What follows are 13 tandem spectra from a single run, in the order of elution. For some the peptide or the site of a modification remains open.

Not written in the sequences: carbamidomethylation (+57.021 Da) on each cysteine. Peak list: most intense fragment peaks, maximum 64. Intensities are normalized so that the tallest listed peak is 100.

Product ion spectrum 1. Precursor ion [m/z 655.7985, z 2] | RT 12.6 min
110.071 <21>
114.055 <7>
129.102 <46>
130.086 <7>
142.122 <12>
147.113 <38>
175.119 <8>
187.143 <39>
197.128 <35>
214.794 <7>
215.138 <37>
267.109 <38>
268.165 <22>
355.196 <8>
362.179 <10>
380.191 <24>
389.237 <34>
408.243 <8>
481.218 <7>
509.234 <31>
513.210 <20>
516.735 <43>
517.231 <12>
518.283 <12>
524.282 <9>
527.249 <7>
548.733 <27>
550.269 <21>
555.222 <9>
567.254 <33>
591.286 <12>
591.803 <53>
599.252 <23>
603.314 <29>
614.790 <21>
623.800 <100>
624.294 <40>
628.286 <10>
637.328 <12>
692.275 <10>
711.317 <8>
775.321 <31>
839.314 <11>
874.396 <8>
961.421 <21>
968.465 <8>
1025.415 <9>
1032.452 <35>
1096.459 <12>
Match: ITASVM[Oxidation]HM[Dioxidation]GGMK (prob. 0.65); alternatively ITASVM[Oxidation]HMGGM[Dioxidation]K (prob. 0.20)
The peaks do not settle the modification site.
Assignments for the leading candidate: 110.071 (imm. H); 129.102 (y1-H2O); 130.086 (y1-NH3); 147.113 (y1); 187.143 (a2); 197.128 (b2-H2O); 215.138 (b2); 268.165 (b3-H2O); 355.196 (b4-H2O); 513.210 (y9^2+); 548.733 (y10^2+); 555.222 (y5); 567.254 (y11-CH4SO^2+); 599.252 (y11^2+); 623.800 (p-CH4SO^2+); 692.275 (y6); 775.321 (y7-CH4SO); 839.314 (y7); 961.421 (y9-CH4SO); 1025.415 (y9); 1032.452 (y10-CH4SO); 1096.459 (y10)

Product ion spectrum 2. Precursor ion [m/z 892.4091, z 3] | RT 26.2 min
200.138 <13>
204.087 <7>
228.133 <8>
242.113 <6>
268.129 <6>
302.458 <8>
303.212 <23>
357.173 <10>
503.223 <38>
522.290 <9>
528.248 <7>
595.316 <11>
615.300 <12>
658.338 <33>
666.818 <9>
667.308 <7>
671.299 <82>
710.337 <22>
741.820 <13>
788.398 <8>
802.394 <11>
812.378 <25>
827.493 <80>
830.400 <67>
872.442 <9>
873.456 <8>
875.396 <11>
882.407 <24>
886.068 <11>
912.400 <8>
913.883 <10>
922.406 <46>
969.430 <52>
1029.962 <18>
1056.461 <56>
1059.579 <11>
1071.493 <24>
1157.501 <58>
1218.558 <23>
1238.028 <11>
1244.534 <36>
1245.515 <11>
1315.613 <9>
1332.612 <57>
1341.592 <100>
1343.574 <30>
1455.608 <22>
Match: AKAESQGSAPGSFNPSTSGSDDYEKR as its M+2 isotope (prob. 0.99)
PTMs: none
Assignments: 200.138 (b2); 242.113 (internal PGS); 303.212 (y2); 503.223 (internal PGSFN); 595.316 (y4); 615.300 (b6); 666.818 (b14^2+); 671.299 (y12^2+); 710.337 (y5); 812.378 (b9-H2O); 830.400 (b9); 886.068 (p-NH3^3+); 912.400 (y7); 913.883 (y17-NH3^2+); 922.406 (y17^2+); 969.430 (y8); 1029.962 (y20^2+); 1056.461 (y9); 1071.493 (b12); 1157.501 (y10); 1218.558 (b13); 1244.534 (y11); 1315.613 (b14-NH3); 1332.612 (b14); 1341.592 (y12); 1455.608 (y13)

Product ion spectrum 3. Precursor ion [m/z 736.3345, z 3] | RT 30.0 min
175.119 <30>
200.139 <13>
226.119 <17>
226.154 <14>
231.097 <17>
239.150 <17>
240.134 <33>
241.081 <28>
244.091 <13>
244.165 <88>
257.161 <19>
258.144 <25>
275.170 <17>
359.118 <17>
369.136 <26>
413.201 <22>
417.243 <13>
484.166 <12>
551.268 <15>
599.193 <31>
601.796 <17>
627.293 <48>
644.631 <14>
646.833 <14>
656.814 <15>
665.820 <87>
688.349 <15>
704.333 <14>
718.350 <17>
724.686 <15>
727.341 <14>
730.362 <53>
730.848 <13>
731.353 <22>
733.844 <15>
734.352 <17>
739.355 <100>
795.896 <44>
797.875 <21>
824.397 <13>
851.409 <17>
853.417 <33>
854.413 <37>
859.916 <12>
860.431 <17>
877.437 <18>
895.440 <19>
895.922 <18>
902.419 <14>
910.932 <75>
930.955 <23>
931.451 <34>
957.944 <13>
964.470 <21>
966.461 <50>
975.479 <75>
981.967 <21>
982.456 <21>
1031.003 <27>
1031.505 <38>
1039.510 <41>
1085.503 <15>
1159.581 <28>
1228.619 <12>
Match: EEQDDLFGATHSHISGGNHR (prob. 0.99)
PTMs: none
Precursor error: +1.3 ppm
Source protein: Carboxylic ester hydrolase (A0A7M7G7J1)
Position in protein: 25-44
Organism: Nasonia vitripennis
Assignments: 175.119 (y1); 231.097 (a2); 240.134 (internal ISG-H2O); 241.081 (b2-H2O); 244.091 (internal QD); 258.144 (internal ISG); 359.118 (internal QDD); 369.136 (b3-H2O); 484.166 (b4-H2O); 551.268 (y10^2+); 599.193 (b5-H2O); 601.796 (y11^2+); 627.293 (y6); 656.814 (y13-H2O^2+); 665.820 (y13^2+); 730.848 (y14-NH3^2+); 731.353 (y14-NH3^2+ iso1); 739.355 (y14^2+); 795.896 (y15^2+); 853.417 (y16^2+); 877.437 (y8); 902.419 (y17-NH3^2+); 910.932 (y17^2+); 964.470 (y9)

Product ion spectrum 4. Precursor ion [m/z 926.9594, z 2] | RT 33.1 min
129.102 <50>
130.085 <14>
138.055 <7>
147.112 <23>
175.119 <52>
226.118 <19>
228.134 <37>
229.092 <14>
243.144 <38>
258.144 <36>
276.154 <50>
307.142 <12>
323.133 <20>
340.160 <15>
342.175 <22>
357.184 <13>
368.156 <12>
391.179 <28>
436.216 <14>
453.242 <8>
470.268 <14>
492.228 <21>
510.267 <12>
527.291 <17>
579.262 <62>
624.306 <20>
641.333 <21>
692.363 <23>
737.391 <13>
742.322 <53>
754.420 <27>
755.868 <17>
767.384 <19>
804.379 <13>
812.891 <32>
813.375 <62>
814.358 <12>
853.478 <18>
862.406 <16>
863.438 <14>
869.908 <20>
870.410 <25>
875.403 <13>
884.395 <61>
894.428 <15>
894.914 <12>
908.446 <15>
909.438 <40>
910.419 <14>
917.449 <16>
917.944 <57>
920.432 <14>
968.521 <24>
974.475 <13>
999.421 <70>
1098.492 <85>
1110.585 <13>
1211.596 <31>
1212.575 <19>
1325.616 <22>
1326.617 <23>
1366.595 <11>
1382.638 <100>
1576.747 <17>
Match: INNKGNIVDAAYSTDEK as its M+1 isotope (prob. 0.99)
PTMs: none
Source protein: Strictosidine synthase conserved region domain-containing protein (100118395, A0A7M7G615)
Position in protein: 357-373
Organism: Nasonia vitripennis
Assignments: 129.102 (y1-H2O); 130.085 (y1-NH3); 147.112 (y1); 228.134 (b2); 229.092 (internal NN); 243.144 (internal NK); 258.144 (y2-H2O); 276.154 (y2); 342.175 (b3); 357.184 (internal NNK); 391.179 (y3); 453.242 (b4-NH3); 470.268 (b4); 492.228 (y4); 510.267 (b5-NH3); 527.291 (b5); 579.262 (y5); 624.306 (b6-NH3); 641.333 (b6); 737.391 (b7-NH3); 742.322 (y6); 754.420 (b7); 755.868 (y14^2+); 804.379 (y15-NH3^2+); 812.891 (y15^2+); 853.478 (b8); 869.908 (y16^2+); 870.410 (y16^2+ iso1); 884.395 (y8); 917.449 (p-H2O^2+); 917.944 (p-NH3^2+); 968.521 (b9); 999.421 (y9); 1098.492 (y10); 1110.585 (b11); 1325.616 (y12); 1326.617 (y12 iso1); 1382.638 (y13); 1576.747 (b15)

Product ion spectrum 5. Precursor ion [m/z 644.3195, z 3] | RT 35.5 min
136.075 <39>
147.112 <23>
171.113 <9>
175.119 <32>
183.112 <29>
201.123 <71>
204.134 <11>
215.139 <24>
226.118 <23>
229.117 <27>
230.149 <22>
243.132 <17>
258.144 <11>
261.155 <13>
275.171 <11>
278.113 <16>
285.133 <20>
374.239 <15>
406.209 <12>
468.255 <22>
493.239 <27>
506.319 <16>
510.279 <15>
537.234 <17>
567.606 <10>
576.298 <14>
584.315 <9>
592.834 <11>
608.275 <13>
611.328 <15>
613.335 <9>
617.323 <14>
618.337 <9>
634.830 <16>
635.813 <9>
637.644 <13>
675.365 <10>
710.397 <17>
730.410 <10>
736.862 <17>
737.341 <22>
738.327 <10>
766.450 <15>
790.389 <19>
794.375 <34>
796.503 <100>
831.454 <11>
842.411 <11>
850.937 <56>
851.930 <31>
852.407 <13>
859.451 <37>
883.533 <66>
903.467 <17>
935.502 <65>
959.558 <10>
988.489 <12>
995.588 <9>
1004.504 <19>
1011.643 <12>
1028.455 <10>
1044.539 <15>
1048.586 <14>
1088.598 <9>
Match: EVLDCSHGKLDVSDVQK as its M+2 isotope (prob. 0.99)
PTMs: only the fixed ones
Source protein: Cytochrome P450 (100117687, A0A7M6US20)
Position in protein: 346-362
Organism: Nasonia vitripennis
Assignments: 147.112 (y1); 201.123 (a2); 229.117 (b2); 258.144 (y2-NH3); 275.171 (y2); 374.239 (y3); 576.298 (y5); 613.335 (y11^2+); 637.644 (p-H2O^3+); 675.365 (y6); 736.862 (y13^2+); 790.389 (y7); 794.375 (y14^2+); 842.411 (y15-NH3^2+); 903.467 (y8); 1088.598 (y10)

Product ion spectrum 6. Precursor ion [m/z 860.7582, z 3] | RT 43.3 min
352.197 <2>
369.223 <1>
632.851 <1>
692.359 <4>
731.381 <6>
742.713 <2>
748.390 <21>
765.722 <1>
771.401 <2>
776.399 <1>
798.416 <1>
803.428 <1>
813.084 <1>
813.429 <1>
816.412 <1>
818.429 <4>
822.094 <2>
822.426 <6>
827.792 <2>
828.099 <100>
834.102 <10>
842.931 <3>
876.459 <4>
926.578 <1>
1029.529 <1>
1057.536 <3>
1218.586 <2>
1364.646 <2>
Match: GIS[Phospho]PAPHRPVNRPQFDGSAFPPR (prob. 0.50); alternatively none of these (prob. 0.50)
Assignments: 352.197 (y3-NH3); 369.223 (y3); 632.851 (b12-H3PO4^2+); 731.381 (y7); 748.390 (y20^3+); 828.099 (p-H3PO4^3+); 842.931 (y15^2+); 876.459 (b16-H3PO4^2+); 1029.529 (y18-NH3^2+); 1057.536 (b20-H3PO4^2+); 1218.586 (y11)

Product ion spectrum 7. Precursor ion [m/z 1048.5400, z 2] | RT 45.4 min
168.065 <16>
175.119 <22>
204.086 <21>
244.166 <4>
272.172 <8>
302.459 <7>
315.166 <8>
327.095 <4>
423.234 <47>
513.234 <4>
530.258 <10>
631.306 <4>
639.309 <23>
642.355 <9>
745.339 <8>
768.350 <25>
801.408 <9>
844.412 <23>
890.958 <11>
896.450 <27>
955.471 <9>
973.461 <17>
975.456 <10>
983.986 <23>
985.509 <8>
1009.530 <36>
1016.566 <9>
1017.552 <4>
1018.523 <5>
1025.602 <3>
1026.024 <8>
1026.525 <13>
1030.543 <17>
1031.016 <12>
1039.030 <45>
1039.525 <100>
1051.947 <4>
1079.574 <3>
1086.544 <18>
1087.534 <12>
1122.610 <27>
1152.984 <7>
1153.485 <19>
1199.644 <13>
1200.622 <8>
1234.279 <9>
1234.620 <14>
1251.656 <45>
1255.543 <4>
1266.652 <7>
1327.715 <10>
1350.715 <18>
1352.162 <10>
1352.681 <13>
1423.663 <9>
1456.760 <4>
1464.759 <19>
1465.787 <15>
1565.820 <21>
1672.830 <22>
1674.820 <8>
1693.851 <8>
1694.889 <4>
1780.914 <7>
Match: KGESQTNVEILKETDFTR as its M+1 isotope (prob. 0.99)
PTMs: none
Source protein: T-complex protein 1 subunit gamma (A0A7M6UMW5)
Position in protein: 252-269
Organism: Nasonia vitripennis
Assignments: 175.119 (y1); 315.166 (b3); 423.234 (y3); 513.234 (b5-NH3); 530.258 (b5); 631.306 (b6); 639.309 (y5); 745.339 (b7); 768.350 (y6); 844.412 (b8); 890.958 (y15^2+); 896.450 (y7); 955.471 (y16^2+); 973.461 (b9); 983.986 (y17^2+); 1009.530 (y8); 1039.030 (p-H2O^2+); 1039.525 (p-NH3^2+); 1086.544 (b10); 1122.610 (y9); 1199.644 (b11); 1234.620 (y10-NH3); 1251.656 (y10); 1327.715 (b12); 1350.715 (y11); 1456.760 (b13); 1464.759 (y12); 1565.820 (y13); 1672.830 (b15); 1693.851 (y14); 1780.914 (y15)

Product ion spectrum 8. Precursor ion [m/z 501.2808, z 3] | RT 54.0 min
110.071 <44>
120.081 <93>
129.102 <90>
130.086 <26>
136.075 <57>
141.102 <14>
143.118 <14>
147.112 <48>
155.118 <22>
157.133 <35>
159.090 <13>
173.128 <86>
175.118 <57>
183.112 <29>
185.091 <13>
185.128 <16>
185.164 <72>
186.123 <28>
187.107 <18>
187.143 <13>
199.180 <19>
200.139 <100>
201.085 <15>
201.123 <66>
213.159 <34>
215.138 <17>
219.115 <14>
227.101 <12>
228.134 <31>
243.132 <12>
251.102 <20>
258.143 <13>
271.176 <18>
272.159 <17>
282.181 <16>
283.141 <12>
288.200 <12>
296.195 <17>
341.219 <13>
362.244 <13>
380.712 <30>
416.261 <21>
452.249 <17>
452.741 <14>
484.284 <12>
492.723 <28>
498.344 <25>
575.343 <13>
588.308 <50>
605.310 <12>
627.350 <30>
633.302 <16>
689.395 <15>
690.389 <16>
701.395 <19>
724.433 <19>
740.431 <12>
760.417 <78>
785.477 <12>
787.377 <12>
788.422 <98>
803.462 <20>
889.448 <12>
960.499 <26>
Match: NLLSLAEPSVDKSK as its M+1 isotope (prob. 0.99)
PTMs: none
Assignments: 129.102 (y1-H2O); 130.086 (y1-NH3); 147.112 (y1); 200.139 (a2); 228.134 (b2); 272.159 (internal SLA); 341.219 (b3); 362.244 (y3); 380.712 (y7^2+); 760.417 (y7); 960.499 (y9)

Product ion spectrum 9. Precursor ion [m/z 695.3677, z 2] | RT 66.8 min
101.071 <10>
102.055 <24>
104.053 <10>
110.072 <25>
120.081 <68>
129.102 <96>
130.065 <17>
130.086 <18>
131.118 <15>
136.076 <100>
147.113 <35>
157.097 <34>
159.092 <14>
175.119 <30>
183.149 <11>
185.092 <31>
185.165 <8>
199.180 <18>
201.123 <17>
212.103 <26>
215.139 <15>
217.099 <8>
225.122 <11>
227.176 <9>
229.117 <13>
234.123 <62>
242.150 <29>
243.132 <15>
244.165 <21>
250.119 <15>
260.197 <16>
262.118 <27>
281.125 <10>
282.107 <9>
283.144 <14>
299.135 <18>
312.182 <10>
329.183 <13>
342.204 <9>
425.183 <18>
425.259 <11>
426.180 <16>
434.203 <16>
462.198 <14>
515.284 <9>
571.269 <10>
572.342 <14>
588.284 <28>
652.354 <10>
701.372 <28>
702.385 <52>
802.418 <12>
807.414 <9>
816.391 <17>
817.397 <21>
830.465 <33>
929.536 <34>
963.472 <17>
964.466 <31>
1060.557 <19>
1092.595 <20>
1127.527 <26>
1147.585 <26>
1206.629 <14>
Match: LQSPNFPGLYPR as its M+1 isotope (prob. 0.40); alternatively none of these (prob. 0.60)
Assignments: 101.071 (imm. Q); 120.081 (imm. F); 136.076 (imm. Y); 175.119 (y1); 225.122 (b2-NH3); 242.150 (b2); 281.125 (internal SPN-H2O); 299.135 (internal SPN); 329.183 (b3); 702.385 (y6); 1060.557 (y9); 1147.585 (y10)

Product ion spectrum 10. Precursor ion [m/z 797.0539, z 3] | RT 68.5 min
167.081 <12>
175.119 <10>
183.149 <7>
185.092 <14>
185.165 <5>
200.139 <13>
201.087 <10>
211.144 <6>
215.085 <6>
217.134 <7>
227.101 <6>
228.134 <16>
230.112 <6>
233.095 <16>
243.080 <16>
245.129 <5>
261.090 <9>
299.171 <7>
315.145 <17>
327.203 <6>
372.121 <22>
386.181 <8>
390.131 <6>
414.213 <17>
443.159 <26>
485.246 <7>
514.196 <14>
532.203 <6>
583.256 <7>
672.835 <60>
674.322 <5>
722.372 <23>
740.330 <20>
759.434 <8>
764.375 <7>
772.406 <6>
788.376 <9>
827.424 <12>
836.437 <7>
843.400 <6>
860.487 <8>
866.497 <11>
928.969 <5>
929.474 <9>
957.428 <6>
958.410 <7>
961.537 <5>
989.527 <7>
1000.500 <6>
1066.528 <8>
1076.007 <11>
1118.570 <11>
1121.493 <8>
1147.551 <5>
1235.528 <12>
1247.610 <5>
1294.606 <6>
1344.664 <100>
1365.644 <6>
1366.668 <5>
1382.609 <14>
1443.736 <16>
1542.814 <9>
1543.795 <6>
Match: EMEAAWQVVPEEETEVEKVR as its M+1 isotope (prob. 0.95); alternatively EMEAAWQ[Deamidated]VVPEEETEVEKVR (prob. 0.05)
A deamidated peptide is hard to tell from a heavier isotope of the unmodified one.
PTMs: none
Assignments for the leading candidate: 175.119 (y1); 200.139 (internal QV-CO); 201.087 (internal EA); 227.101 (internal PE); 228.134 (internal QV); 233.095 (a2); 243.080 (b2-H2O); 261.090 (b2); 315.145 (internal WQ); 327.203 (internal QVV); 372.121 (b3-H2O); 386.181 (internal AWQ); 390.131 (b3); 414.213 (internal WQV); 443.159 (b4-H2O); 514.196 (b5-H2O); 532.203 (b5); 672.835 (y11^2+); 722.372 (y12^2+); 759.434 (y6); 827.424 (y14-NH3^2+); 860.487 (y7); 928.969 (y15^2+); 929.474 (y15^2+ iso1); 989.527 (y8); 1118.570 (y9); 1247.610 (y10); 1344.664 (y11); 1382.609 (b12-NH3); 1443.736 (y12); 1542.814 (y13)

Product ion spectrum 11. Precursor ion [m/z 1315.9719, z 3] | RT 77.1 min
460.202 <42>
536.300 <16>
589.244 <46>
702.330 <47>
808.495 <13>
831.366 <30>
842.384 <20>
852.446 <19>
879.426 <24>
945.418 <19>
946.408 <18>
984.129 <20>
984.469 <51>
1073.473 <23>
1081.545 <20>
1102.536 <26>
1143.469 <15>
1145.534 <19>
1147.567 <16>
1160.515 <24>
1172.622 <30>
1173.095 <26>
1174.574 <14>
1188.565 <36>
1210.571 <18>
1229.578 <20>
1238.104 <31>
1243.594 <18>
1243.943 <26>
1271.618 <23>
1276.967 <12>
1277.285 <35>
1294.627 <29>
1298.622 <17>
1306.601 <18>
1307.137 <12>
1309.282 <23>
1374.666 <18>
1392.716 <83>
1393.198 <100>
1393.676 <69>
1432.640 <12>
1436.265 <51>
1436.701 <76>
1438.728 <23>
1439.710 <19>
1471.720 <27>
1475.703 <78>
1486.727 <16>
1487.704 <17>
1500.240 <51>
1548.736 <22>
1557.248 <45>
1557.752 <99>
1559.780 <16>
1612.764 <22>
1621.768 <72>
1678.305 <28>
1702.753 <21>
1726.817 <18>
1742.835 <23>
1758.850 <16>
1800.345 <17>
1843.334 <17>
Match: DTKDEIENGASPVIVSSSLEDRDIYETQSTQFEIK as its M+2 isotope (prob. 0.99)
PTMs: none
Assignments: 460.202 (b4); 536.300 (y4); 589.244 (b5); 702.330 (b6); 831.366 (b7); 852.446 (y7); 879.426 (y14^2+); 945.418 (b8); 1073.473 (b10); 1081.545 (y9); 1143.469 (b11-NH3); 1160.515 (b11); 1188.565 (y20^2+); 1229.578 (b23^2+); 1238.104 (y21^2+); 1294.627 (y22^2+); 1309.282 (p-H2O^3+); 1392.716 (y24^2+); 1471.720 (y26^2+); 1486.727 (y12); 1500.240 (y27^2+); 1548.736 (y28-NH3^2+); 1557.248 (y28^2+); 1557.752 (y28^2+ iso1); 1612.764 (y29-H2O^2+); 1621.768 (y29^2+); 1678.305 (y30^2+); 1742.835 (b17); 1800.345 (y32^2+)

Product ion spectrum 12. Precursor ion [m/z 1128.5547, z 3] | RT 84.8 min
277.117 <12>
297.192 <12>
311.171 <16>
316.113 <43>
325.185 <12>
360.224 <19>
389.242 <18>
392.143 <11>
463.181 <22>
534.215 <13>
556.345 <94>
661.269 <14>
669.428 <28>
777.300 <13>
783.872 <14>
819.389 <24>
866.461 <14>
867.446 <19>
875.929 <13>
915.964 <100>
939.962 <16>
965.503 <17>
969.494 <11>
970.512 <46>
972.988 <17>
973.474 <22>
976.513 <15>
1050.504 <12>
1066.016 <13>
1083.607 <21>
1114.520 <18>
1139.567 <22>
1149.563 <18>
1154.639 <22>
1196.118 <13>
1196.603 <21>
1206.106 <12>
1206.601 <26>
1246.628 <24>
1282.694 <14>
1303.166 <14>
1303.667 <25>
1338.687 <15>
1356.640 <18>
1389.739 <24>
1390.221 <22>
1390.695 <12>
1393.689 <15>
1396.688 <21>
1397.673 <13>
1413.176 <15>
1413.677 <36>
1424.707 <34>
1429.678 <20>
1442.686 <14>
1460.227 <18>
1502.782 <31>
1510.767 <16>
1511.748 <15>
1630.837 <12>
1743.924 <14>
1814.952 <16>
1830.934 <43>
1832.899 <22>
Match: ADEFAGDALTLFWNPPKDNGGAEVTNYVIEK as its M+2 isotope (prob. 0.99)
PTMs: none
Assignments: 316.113 (b3); 389.242 (y3); 392.143 (internal DEF); 463.181 (b4); 534.215 (b5); 777.300 (b8); 866.461 (y7); 867.446 (y16^2+); 915.964 (y17^2+); 972.988 (y18^2+); 1066.016 (y19^2+); 1139.567 (y20^2+); 1196.118 (y21^2+); 1246.628 (y22^2+); 1303.166 (y23^2+); 1303.667 (y23^2+ iso1); 1338.687 (y24^2+); 1393.689 (y13); 1424.707 (y26^2+); 1460.227 (y27^2+); 1830.934 (y17)

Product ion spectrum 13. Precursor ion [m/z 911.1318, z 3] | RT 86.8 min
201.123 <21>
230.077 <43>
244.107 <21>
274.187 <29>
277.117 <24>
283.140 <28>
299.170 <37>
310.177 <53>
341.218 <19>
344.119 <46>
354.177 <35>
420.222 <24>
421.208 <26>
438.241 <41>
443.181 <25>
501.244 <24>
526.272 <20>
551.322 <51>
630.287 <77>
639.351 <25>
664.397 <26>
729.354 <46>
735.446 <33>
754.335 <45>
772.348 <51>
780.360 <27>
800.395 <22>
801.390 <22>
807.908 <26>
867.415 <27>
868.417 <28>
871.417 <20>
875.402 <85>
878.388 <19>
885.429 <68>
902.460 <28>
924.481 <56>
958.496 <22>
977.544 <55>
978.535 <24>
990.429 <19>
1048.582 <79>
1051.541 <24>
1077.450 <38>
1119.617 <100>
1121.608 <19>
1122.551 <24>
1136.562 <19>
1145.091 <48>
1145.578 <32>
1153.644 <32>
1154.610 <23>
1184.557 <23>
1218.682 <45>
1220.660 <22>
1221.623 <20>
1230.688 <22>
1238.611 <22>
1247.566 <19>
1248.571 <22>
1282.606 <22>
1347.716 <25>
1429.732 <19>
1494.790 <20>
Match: DNNVWSVLSGQTFEGASSIVLHDVR as its M+1 isotope (prob. 0.90)
PTMs: none
Assignments: 230.077 (b2); 274.187 (y2); 344.119 (b3); 443.181 (b4); 526.272 (y4); 639.351 (y5); 958.496 (y18^2+); 1051.541 (y20^2+); 1153.644 (y11); 1429.732 (y13)

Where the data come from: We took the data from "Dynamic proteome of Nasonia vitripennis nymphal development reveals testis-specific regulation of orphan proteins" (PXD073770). The sample analysed here came from Nasonia vitripennis. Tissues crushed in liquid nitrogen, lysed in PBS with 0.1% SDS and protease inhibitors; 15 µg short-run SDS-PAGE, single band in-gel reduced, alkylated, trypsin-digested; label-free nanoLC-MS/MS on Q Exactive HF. Digestion protease: trypsin. Acquired on Q Exactive HF.